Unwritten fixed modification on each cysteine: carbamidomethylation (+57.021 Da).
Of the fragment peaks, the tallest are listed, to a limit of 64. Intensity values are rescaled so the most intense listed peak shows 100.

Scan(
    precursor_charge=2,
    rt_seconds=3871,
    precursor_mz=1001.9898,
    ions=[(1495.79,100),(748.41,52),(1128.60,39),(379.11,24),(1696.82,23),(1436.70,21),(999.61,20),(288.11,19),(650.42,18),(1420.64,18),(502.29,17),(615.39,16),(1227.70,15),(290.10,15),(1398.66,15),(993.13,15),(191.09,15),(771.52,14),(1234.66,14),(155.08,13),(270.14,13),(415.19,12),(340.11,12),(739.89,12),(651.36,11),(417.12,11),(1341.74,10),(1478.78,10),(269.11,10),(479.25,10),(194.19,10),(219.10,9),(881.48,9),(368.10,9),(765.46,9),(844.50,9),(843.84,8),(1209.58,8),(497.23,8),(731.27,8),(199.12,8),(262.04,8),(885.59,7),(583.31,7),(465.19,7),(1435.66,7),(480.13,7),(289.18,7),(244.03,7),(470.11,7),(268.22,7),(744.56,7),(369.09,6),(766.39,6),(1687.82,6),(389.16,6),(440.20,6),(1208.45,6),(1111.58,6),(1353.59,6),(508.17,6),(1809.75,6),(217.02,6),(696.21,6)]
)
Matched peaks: {"y1": 155.08, "y2": 268.22, "y3": 415.19, "y4": 502.29, "y5": 615.39, "y7": 771.52, "y8": 885.59, "y9": 999.61, "y10": 1128.60, "y11": 1227.70, "y12": 1341.74, "y13": 1398.66, "y14": 1495.79, "y14^2+": 748.41, "b2": 219.10, "b3": 379.11, "b4": 508.17, "y10-NH3": 1111.58, "y11-H2O": 1209.58, "y14-NH3": 1478.78, "a2": 191.09, "precursor-H2O^2+": 993.13}
Rank 1: AFCEPGNVENNGVLSFIK[Label:13C(6)15N(2)], almost certain, 99%
Chemical formula: C82[13C]6H135N21[15N]2O28S | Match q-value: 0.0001 | Protein: Tyrosine--tRNA ligase, cytoplasmic (YARS1, P54577) | Species: Homo sapiens | Order not shown by the fragments: A1-F2, G12-V13

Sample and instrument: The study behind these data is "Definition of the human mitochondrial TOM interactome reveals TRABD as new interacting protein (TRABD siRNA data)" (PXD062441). Material from Homo sapiens was analysed. The sample: strain: HEK293 Flp-In T-REx; material: whole cell lysate; medium: SILAC DMEM high glucose with 10% dialyzed FBS; time: 72 h after siRNA transfection; silac mix: TRABD siRNA versus non-targeting siRNA. Digested with trypsin. Which instrument and fragmentation? Orbitrap Ascend and HCD. The fragment scans are low resolution (about ±0.5 m/z).